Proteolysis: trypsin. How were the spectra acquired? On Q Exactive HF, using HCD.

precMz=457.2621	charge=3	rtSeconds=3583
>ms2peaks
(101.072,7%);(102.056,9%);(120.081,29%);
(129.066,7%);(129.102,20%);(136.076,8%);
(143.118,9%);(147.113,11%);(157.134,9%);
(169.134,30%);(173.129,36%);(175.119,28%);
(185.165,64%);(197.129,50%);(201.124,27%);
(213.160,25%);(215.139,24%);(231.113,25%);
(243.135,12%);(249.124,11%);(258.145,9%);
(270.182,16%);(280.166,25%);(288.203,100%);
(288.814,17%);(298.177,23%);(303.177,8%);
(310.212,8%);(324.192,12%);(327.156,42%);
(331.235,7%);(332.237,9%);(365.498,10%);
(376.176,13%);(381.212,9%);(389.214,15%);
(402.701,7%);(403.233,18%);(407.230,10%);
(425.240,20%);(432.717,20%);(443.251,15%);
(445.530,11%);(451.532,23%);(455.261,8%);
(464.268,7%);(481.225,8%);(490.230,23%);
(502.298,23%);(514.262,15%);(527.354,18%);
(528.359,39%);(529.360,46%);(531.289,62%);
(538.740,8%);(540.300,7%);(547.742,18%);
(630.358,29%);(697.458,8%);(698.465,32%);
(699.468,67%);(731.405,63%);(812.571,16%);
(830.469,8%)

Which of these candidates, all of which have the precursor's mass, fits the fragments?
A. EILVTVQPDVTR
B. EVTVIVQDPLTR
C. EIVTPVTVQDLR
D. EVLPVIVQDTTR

Answer: C

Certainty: very high
Fragment assignments:
288.203	y2
731.405	y6
531.289	y4
630.358	y5
175.119	y1
280.166	internal VTP-H2O
215.139	a2
298.177	internal VTP
425.240	b4-H2O
403.233	y3
514.262	y4-NH3
443.251	b4
243.135	b2
324.192	b3-H2O
407.230	y7-NH3++
102.056	a1
455.261	y8-H2O++
830.469	y7
464.268	y8++
540.300	b5
101.072	Q immonium